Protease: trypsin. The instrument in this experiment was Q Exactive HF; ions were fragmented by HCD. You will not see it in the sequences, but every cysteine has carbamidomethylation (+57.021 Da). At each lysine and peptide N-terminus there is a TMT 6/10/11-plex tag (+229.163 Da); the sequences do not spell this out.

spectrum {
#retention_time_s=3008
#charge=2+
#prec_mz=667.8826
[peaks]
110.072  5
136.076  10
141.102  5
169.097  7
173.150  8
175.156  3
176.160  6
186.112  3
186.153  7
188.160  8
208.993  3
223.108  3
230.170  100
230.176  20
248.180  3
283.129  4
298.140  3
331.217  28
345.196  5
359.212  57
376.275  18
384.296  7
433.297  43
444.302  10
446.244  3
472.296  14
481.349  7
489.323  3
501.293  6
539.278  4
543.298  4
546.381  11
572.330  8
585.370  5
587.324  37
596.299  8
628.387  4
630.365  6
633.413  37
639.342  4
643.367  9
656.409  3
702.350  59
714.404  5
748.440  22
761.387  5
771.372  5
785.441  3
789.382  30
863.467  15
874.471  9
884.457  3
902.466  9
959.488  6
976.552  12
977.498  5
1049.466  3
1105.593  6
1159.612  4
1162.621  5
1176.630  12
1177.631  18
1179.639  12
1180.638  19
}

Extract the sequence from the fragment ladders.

Given a precursor m/z of 667.8826 and a charge of 2+, the neutral mass equals 1333.751 Da.

y series | from C-terminus | start H2O + H+ (19.018):
y1 376.275: +357.257 = K(+229.16)
y2 433.297: +57.022 = G
y3 546.381: +113.084 = L/I
y4 633.413: +87.032 = S
y5 748.440: +115.027 = D
y6 863.467: +115.027 = D
y7 976.552: +113.085 = L/I
From: last y ion; to: whole peptide (MH+); difference: 358.21 = E with the terminal +229.16

b series | from N-terminus | start H+ (1.007):
b1 359.212: +358.205 = E with the terminal +229.16
b2 472.296: +113.084 = L/I
b3 587.324: +115.028 = D
b4 702.350: +115.026 = D
b5 789.382: +87.032 = S
b6 902.466: +113.084 = L/I
b7 959.488: +57.022 = G
Spacing between the final b ion and MH+ minus water: 357.26 = K(+229.16)

The sequence assigned to this spectrum is EIDDSIGK, and its computed mass is 1333.749 Da. The masses do not tell L from I, so that choice is not read from the ladders.

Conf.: 99%
Peak annotations: y1 at 376.275; y2 at 433.297; y3 at 546.381; y4 at 633.413; y5 at 748.440; y6 at 863.467; y7 at 976.552; b1 at 359.212; b2 at 472.296; b3 at 587.324; b4 at 702.350; b5 at 789.382; b6 at 902.466; b7 at 959.488; b5-H2O at 771.372; b6-H2O at 884.457; a1 at 331.217; a2 at 444.302; a5 at 761.387; a6 at 874.471; whole tag at 230.170